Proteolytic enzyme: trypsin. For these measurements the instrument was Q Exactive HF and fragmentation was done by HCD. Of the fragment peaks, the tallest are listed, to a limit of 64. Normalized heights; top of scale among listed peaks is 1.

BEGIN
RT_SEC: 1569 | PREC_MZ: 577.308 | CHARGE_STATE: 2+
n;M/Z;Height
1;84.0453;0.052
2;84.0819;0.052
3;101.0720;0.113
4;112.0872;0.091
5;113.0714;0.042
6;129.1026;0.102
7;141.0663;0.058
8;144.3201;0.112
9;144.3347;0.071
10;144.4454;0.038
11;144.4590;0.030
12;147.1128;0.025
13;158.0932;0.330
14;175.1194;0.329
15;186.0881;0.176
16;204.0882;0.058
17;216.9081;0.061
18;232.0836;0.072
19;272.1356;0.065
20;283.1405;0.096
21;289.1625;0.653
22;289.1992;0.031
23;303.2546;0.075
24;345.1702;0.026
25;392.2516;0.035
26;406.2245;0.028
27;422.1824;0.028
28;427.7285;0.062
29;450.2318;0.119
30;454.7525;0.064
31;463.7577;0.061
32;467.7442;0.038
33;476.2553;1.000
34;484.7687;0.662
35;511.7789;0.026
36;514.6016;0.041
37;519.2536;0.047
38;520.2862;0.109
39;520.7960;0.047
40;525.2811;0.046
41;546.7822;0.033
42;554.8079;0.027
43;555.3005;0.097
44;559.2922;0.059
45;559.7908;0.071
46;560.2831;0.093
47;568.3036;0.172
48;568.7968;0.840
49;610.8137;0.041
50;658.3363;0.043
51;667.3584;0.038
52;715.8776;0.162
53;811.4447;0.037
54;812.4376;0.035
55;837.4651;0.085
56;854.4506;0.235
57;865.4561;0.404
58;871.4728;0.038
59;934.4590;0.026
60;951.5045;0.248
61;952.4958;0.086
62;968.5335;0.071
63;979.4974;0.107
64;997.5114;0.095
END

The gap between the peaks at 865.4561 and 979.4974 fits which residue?
The distance between the peaks is 114.0413, which fits the residue mass of asparagine (N), 114.0429.

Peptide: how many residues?
It has 10 residues.

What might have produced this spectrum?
{"NAPPVRTENR": "high, 99%"}

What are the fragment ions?
84.0453: immonium E-H2O | 112.0872: immonium R-NH3 | 158.0932: a2 | 175.1194: y1 | 186.0881: b2 | 272.1356: y2-NH3 | 283.1405: b3 | 289.1625: y2 | 427.7285: y7-NH3^2 | 476.2553: y8-NH3^2 | 484.7687: y8^2 | 511.7789: y9-NH3^2 | 519.2536: y4 | 520.2862: y9^2 | 568.3036: precursor-H2O^2 | 568.7968: precursor-NH3^2 | 837.4651: a8 | 854.4506: y7-NH3 | 865.4561: b8 | 871.4728: y7 | 951.5045: y8-NH3 | 968.5335: y8 | 979.4974: b9

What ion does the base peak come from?
That's y8-NH3^2 at m/z 476.2553, in other words the last 8 residues (PPVRTENR), charge 2+ after loss of ammonia.

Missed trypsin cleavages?
The count is 1, after R6.

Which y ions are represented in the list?
y1, y2, y4, y7, y8 and y9.